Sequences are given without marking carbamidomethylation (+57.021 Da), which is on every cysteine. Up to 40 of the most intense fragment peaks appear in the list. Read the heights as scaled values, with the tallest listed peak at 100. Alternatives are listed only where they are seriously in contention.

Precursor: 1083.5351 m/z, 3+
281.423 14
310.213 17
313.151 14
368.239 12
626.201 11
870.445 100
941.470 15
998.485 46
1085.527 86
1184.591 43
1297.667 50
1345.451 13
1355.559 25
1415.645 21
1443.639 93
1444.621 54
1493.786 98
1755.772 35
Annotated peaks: y8 870.445, y9 +A 941.470, y10 +G 998.485, y11 +S 1085.527, y12 +V 1184.591, y13 +I 1297.667, y15 +PV 1493.786, b14 1443.639, b17 +PSQ 1755.772, a14 1415.645
Leading candidate: TSSHSERPTSSTGQPSQPVIVSGAPQQNAQGK (probable, 90%)
PTMs: none | Calculated monoisotopic mass: 3247.5818 Da | Precursor error: +0.5 ppm | Share of listed intensity explained: 79% | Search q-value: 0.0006

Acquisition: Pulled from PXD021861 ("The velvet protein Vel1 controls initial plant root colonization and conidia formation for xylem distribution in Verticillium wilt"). The sample originates from Verticillium dahliae JR2. The study characterises the four velvet proteins of the plant-pathogenic fungus Verticillium dahliae (Vel1, Vel2, Vel3, Vos1) in development, secondary metabolism and tomato infection. For the proteomics part, GFP-tagged velvet proteins were affinity-purified from vegetative mycelium with GFP-Trap beads and compared with free GFP and wild-type controls to find interaction partners. Conditions of this sample: strain: JR2; material: mycelium; medium: potato dextrose medium; time: 72 h growth; extract: GFP-Trap affinity pull-down. Digest: trypsin. Instrument used: Q Exactive HF. Note that fragments of known charge are reported as if singly charged.